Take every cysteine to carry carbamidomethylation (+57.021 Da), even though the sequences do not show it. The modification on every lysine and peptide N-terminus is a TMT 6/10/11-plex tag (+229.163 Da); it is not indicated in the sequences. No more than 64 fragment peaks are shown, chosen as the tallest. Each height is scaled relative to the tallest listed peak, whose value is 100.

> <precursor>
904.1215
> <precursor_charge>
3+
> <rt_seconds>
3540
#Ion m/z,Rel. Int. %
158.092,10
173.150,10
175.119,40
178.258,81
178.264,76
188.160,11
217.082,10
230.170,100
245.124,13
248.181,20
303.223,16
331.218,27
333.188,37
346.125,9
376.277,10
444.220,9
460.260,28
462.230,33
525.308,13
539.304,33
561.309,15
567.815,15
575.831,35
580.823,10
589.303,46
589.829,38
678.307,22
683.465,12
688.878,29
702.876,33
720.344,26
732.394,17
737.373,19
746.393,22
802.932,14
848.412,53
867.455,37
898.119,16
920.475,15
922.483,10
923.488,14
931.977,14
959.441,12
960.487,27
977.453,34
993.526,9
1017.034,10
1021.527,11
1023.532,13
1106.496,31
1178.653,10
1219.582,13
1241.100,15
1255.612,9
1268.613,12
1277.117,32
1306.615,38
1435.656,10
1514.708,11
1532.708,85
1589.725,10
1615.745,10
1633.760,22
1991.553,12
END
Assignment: TEEMKTPESLEEGLSEEASR
Assignment confidence: almost certain
Alternatives: none close
PTMs: only the fixed ones | Molecular formula: C107[13C]8H190N26[15N]2O44S | Calculated monoisotopic mass: 2709.3421 Da | Backbone bonds with an ion: 17 of 19 | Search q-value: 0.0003 | Residues whose order the peaks leave open: S15-E16, A18-S19
Annotation: 175.12 -> y1, 333.19 -> y3, 462.23 -> y4, 678.31 -> y6, 848.41 -> y8, 977.45 -> y9, 1106.50 -> y10, 1219.58 -> y11, 1306.62 -> y12, 1435.66 -> y13, 1532.71 -> y14, 1633.76 -> y15, 331.22 -> b1, 460.26 -> b2, 589.30 -> b3, 720.34 -> b4, 539.30 -> b5^2+, 1178.65 -> b6, 589.83 -> b6^2+, 702.88 -> b8^2+, 746.39 -> b9^2+, 802.93 -> b10^2+, 867.46 -> b11^2+, 931.98 -> b12^2+, 960.49 -> b13^2+, 1017.03 -> b14^2+, 1268.61 -> b19^2+, 158.09 -> y1-17, 245.12 -> y2-17, 444.22 -> y4-18, 959.44 -> y9-18, 1514.71 -> y14-18, 1615.75 -> y15-18, 580.82 -> b6-18^2+, 303.22 -> a1, 561.31 -> a3, 898.12 -> prec-18^3+, 217.08 -> internal ES, 346.13 -> internal SEE, 230.17 -> tag ion

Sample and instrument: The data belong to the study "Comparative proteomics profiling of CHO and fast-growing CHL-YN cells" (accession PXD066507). The analysed material came from Cricetulus griseus. Sample details: tmt channels: CHO-K1-IgG cells, CHL-YN-IgG cells, lung tissue (triplicates); fraction: 23. Peptides were generated by digestion with trypsin. The instrument was Orbitrap Fusion Lumos, and the fragmentation method was HCD.